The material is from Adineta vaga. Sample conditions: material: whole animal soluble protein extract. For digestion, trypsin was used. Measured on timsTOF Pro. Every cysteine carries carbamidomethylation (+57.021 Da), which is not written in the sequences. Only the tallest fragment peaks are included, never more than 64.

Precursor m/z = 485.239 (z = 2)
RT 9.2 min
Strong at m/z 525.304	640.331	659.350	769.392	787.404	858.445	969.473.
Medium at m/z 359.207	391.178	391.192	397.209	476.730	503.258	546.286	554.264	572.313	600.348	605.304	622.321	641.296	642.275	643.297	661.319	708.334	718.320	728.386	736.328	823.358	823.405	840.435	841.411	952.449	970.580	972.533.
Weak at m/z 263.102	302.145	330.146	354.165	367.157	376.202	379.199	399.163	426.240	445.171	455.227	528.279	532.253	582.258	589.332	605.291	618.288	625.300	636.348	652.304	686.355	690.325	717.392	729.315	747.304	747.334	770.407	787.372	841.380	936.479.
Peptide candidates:
- [Gln->pyro-Glu]-QAFDKYSK	99%
Elemental formula: C45H64N10O14 | Calculated monoisotopic mass: 968.4603 Da | Explained intensity: 54% | Cleavages seen: 7 of 7 | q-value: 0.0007 | Neutral mass: 968.463 Da | Residues whose order the peaks leave open: none
Fragment matches:
- 397.209: y3
- 525.304: y4
- 640.331: y5
- 787.404: y6
- 858.445: y7
- 330.146: b3
- 445.171: b4
- 736.328: b6
- 823.358: b7
- 379.199: y3-H2O
- 622.321: y5-H2O
- 769.392: y6-H2O
- 840.435: y7-H2O
- 841.411: y7-NH3
- 718.320: b6-H2O
- 302.145: a3
- 708.334: a6
- 476.730: p-NH3^2
- 969.473: p
- 263.102: FD internal
- 554.264: FDKY internal